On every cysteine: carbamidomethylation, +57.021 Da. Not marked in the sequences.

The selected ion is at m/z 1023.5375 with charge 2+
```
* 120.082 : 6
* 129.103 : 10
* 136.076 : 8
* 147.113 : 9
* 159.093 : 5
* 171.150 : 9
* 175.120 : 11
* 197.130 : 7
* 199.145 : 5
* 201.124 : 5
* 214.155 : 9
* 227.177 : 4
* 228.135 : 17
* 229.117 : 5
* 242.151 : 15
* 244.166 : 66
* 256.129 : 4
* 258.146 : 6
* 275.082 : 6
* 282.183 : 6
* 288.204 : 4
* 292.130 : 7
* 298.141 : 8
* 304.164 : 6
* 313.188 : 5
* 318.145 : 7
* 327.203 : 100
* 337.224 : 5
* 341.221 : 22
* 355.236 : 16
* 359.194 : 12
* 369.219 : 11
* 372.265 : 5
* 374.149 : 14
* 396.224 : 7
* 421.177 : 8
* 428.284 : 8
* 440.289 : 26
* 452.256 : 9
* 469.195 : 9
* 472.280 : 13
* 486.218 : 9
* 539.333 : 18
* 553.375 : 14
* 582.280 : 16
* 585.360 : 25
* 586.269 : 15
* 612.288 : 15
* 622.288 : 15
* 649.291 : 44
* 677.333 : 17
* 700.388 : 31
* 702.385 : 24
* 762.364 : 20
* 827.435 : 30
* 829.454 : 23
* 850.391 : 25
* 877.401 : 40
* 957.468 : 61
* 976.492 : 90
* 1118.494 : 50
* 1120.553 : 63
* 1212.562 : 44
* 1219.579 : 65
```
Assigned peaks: 129.103 [y1-H2O] | 136.076 [imm(Y)] | 147.113 [y1] | 171.150 [a2] | 199.145 [b2] | 244.166 [y2] | 327.203 [b3] | 341.221 [internal VQL] | 355.236 [internal QLL] | 359.194 [y3] | 374.149 [internal NCV] | 440.289 [b4] | 472.280 [y4] | 486.218 [internal QEDL] | 553.375 [b5] | 585.360 [y5] | 700.388 [y6] | 827.435 [b7] | 1120.553 [y9]
Proposed sequence: VVQLLNCVYQEDLIDPK (prob. 0.99)
Modified residues: only the fixed ones; Theoretical neutral mass: 2045.0503 Da; Mass error: +4.9 ppm; Protein: Splicing factor U2AF subunit (BN1205_062590, B9PWD7); Position in protein: 451-467

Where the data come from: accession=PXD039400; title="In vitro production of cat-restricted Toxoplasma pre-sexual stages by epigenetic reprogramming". The study covers Homo sapiens and Toxoplasma gondii RH. The digest was prepared with trypsin. These spectra were measured on Q Exactive HF.